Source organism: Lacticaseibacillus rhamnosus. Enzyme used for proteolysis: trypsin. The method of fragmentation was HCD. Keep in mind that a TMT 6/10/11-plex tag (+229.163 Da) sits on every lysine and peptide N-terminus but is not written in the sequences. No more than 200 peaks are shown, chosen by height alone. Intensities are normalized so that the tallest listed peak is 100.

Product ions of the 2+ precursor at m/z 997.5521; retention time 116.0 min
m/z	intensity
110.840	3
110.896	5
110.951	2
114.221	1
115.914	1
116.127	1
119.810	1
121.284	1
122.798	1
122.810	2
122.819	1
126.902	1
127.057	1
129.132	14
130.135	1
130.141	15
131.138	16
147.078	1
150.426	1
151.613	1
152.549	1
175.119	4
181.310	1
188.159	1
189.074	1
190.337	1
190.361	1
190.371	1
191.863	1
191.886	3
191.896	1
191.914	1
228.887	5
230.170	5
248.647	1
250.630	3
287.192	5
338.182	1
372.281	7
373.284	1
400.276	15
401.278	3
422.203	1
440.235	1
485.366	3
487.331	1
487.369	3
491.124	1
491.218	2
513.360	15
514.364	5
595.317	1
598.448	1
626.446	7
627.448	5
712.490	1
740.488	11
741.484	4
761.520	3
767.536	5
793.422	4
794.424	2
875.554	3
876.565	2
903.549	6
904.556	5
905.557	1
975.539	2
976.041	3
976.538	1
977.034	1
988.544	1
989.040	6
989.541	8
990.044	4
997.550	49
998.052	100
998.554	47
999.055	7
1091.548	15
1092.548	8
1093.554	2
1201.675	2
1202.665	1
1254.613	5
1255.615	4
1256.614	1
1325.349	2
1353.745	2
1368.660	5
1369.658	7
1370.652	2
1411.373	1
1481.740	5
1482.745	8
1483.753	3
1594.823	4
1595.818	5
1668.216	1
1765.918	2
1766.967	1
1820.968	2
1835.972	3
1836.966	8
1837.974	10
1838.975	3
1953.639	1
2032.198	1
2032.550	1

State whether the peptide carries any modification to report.
No.

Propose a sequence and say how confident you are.
GIILNYPSNPTGVTYR
Chance of being right: 99%

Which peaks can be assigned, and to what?
ion	m/z
reporter	129.132
reporter	130.135
reporter	130.141
reporter	131.138
y1	175.119
whole tag	230.170
b1	287.192
y2	338.182
a2	372.281
a2 13C	373.284
b2	400.276
b2 13C	401.278
y3-17	422.203
a3	485.366
b3	513.360
b3 13C	514.364
y5	595.317
a4	598.448
b4	626.446
b4 13C	627.448
a5	712.490
b5	740.488
y7	793.422
y7 13C	794.424
a6	875.554
a6 13C	876.565
b6	903.549
b6 13C	904.556
b6 13C2	905.557
prec-18^2+	988.544
prec-17^2+	989.040
prec-17^2+ 13C	989.541
prec-17^2+ 13C2	990.044
prec^2+	997.550
prec^2+ 13C	998.052
prec^2+ 13C2	998.554
prec^2+ 13C3	999.055
y10	1091.548
y10 13C	1092.548
y10 13C2	1093.554
b9	1201.675
y11	1254.613
y11 13C	1255.615
y11 13C2	1256.614
y12	1368.660
y12 13C	1369.658
y12 13C2	1370.652
y13	1481.740
y13 13C	1482.745
y13 13C2	1483.753
y14	1594.823
y14 13C	1595.818

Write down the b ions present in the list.
b1, b2, b3, b4, b5, b6 and b9.